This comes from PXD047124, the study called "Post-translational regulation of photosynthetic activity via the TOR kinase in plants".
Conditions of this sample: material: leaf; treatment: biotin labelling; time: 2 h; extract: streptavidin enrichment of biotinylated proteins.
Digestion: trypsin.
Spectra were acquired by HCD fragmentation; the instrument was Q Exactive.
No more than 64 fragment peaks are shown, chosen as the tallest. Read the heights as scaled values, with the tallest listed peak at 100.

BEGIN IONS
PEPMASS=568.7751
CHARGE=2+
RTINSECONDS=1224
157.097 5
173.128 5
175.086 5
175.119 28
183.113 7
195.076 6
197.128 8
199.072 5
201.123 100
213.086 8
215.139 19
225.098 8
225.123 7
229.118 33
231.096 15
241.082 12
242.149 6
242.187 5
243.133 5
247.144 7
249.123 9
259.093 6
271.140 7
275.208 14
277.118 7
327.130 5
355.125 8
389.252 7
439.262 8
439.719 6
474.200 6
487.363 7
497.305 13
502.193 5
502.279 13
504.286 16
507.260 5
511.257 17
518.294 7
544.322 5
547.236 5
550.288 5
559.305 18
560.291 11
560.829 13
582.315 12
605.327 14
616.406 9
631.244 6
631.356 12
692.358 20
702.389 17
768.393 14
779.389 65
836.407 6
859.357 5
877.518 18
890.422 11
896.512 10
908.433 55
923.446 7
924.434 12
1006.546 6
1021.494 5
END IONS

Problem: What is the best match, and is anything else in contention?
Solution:
#1 DLESSSELTR: 99%

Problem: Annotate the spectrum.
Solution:
  175.119 y1
  197.128 int(LT-H2O)
  201.123 a2
  215.139 int(LT)
  225.123 int(LE-H2O)
  229.118 b2
  243.133 int(LE)
  389.252 y3
  511.257 y9++
  518.294 y4
  605.327 y5
  692.358 y6
  779.389 y7
  890.422 y8-H2O
  908.433 y8

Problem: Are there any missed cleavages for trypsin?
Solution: No missed sites.

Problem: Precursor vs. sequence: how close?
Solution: 0.0 ppm, based on a calculated m/z of 568.7751.

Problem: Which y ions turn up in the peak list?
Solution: y1, y3, y4, y5, y6, y7, y8 and y9.